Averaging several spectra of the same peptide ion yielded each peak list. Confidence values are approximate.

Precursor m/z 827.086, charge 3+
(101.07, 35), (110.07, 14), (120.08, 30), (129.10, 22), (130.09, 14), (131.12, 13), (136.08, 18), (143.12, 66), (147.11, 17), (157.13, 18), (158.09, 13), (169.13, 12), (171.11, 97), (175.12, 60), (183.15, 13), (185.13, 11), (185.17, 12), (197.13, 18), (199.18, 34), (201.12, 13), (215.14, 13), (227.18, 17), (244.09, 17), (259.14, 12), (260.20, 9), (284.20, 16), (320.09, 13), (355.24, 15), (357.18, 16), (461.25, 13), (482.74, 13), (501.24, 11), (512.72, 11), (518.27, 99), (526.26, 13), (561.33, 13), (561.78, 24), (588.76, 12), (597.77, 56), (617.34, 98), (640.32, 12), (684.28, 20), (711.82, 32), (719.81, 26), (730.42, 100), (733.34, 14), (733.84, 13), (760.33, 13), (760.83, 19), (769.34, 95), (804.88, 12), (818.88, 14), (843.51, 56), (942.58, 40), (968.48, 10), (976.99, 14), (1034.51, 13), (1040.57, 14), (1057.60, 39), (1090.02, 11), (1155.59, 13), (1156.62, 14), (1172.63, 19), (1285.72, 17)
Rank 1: VALQDAGLSVSDIDDVILVGGQTR with a potassium ion in place of a proton (+37.956 Da); the site is not settled
Probability correct: 99%
Taxon: Escherichia coli
Explained peaks:
- Imm-Q, 101.07
- a2, 143.12
- AL-CO internal, 157.13
- y1-NH3, 158.09
- b2, 171.11
- y1, 175.12
- AL internal, 185.13
- IL-CO internal, 199.18
- LS internal, 201.12
- IL internal, 227.18
- y2-NH3, 259.14
- b3, 284.20
- y4, 461.25
- y5-NH3, 501.24
- y5, 518.27
- y6, 617.34
- y7, 730.42
- y8, 843.51
- y9, 942.58
- y20²⁺, 1034.51
- y10-NH3, 1040.57
- y10, 1057.60
- y21-NH3²⁺, 1090.02
- y11, 1172.63
- y12, 1285.72

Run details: In terms of species, the sample is from Escherichia coli. The data were collected using HCD fragmentation.